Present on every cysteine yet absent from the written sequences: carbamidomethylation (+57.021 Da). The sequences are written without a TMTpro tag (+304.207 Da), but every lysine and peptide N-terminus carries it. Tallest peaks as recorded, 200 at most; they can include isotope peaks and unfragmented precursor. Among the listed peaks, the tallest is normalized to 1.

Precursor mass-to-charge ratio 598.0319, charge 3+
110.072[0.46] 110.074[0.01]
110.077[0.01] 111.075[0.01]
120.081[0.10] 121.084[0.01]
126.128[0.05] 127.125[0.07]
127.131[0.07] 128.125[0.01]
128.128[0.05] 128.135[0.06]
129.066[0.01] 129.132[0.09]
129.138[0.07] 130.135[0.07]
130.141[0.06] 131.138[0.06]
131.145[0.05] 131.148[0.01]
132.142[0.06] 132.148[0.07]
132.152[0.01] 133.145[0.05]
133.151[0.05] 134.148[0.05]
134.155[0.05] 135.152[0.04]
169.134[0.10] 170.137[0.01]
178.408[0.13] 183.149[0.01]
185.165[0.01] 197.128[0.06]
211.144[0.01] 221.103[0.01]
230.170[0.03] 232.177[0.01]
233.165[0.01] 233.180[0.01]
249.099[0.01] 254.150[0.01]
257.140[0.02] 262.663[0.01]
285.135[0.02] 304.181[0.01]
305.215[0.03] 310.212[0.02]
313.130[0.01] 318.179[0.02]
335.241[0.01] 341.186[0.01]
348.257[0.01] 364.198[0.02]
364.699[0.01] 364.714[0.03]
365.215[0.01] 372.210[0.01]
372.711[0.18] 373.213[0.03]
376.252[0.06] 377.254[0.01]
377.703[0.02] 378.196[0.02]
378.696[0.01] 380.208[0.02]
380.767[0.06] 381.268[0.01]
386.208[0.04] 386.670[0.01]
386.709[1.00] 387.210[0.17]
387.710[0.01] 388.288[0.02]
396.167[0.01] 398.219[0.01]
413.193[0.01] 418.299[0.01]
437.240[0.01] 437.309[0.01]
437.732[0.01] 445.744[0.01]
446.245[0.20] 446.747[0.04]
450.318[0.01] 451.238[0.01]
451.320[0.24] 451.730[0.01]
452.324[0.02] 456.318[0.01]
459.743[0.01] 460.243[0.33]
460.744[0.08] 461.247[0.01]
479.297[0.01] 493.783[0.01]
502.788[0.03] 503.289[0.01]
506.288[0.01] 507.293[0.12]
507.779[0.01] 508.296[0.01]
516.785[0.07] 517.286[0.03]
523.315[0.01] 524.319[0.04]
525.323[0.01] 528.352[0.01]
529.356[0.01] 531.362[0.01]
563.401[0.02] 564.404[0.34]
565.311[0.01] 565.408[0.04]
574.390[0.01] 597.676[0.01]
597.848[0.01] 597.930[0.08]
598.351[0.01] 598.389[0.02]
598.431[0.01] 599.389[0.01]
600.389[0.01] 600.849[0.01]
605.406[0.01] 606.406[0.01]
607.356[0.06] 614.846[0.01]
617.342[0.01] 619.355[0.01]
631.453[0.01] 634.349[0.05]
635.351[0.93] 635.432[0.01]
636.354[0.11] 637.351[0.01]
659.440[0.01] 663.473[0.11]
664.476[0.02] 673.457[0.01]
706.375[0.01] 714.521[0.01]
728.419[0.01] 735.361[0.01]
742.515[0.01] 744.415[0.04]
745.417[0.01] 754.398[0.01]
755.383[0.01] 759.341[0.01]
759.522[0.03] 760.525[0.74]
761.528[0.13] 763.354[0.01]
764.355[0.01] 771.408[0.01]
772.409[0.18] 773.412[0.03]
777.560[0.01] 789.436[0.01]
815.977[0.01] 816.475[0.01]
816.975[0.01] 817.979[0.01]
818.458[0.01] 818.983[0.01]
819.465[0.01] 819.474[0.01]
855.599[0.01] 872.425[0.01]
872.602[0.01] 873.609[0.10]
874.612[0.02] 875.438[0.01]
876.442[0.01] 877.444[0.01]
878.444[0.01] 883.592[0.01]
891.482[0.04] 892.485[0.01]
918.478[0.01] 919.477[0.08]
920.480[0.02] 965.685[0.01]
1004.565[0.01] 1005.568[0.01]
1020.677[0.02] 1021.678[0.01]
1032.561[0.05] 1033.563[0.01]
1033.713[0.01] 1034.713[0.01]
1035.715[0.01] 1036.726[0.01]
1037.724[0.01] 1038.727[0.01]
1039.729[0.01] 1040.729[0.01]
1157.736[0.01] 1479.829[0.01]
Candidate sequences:
1. AMQHFLPVLK (0.99)
PTMs: only the fixed ones | Precursor mass error: +0.7 ppm | Matched intensity: 83% | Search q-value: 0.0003 | Protein: Importin-7 (IPO7, O95373) | Location: 173-182 | Observed mass: 1791.074 Da | Cleavage: one end was not made by the enzyme | Order taken from the database: none
Fragment ions:
- 110.07: imm(H)
- 111.08: imm(H) isotope
- 120.08: imm(F)
- 121.08: imm(F) isotope
- 126.13: reporter ion
- 127.13: reporter ion
- 127.13: reporter ion
- 128.13: reporter ion
- 128.13: reporter ion
- 128.14: reporter ion
- 129.13: reporter ion
- 129.14: reporter ion
- 130.14: reporter ion
- 130.14: reporter ion
- 131.14: reporter ion
- 131.15: reporter ion
- 131.15: reporter ion
- 132.14: reporter ion
- 132.15: reporter ion
- 132.15: reporter ion
- 133.15: reporter ion
- 133.15: reporter ion
- 134.15: reporter ion
- 134.16: reporter ion
- 135.15: reporter ion
- 169.13: internal PV-CO
- 170.14: internal PV-CO isotope
- 183.15: internal LP-CO
- 197.13: internal PV
- 211.14: internal LP
- 257.14: internal HF-CO
- 285.14: internal HF
- 305.22: tag ion
- 310.21: internal LPV
- 348.26: a1
- 376.25: b1
- 377.25: b1 isotope
- 377.70: b4-H2O++
- 378.20: b4-NH3++
- 378.70: b4-NH3++ isotope
- 380.77: y4++
- 381.27: y4++ isotope
- 386.71: b4++
- 387.21: b4++ isotope
- 387.71: b4++ 2nd isotope
- 398.22: internal HFL
- 413.19: internal QHF
- 437.31: y5++
- 451.24: b5-H2O++
- 451.32: y1
- 451.73: b5-NH3++
- 452.32: y1 isotope
- 460.24: b5++
- 460.74: b5++ isotope
- 461.25: b5++ 2nd isotope
- 479.30: a2
- 507.29: b2
- 507.78: b6-H2O++
- 508.30: b2 isotope
- 516.79: b6++
- 517.29: b6++ isotope
- 564.40: y2
- 565.31: b7++
- 565.41: y2 isotope
- 607.36: a3
- 614.85: b8++
- 617.34: b3-H2O
- 635.35: b3
- 636.35: b3 isotope
- 663.47: y3
- 664.48: y3 isotope
- 742.52: y4-H2O
- 744.42: a4
- 745.42: a4 isotope
- 754.40: b4-H2O
- 755.38: b4-NH3
- 760.53: y4
- 761.53: y4 isotope
- 772.41: b4
- 773.41: b4 isotope
- 873.61: y5
- 874.61: y5 isotope
- 891.48: a5
- 892.49: a5 isotope
- 919.48: b5
- 920.48: b5 isotope
- 1004.57: a6
- 1005.57: a6 isotope
- 1020.68: y6
- 1021.68: y6 isotope
- 1032.56: b6
- 1033.56: b6 isotope
- 1157.74: y7

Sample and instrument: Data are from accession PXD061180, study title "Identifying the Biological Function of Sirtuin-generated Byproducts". The sample under study is from Homo sapiens. Sample conditions: strain: HCT116; material: cell lysate; extract: soluble fraction after 48-58 °C heat gradient; multiplexed treatments: water control, O-acetyl-ADP-ribose, ADP-ribose, nicotinamide, NAD, AMP (1 mM each). The protease used was trypsin. Fragmentation: HCD; instrument: Orbitrap Fusion Lumos.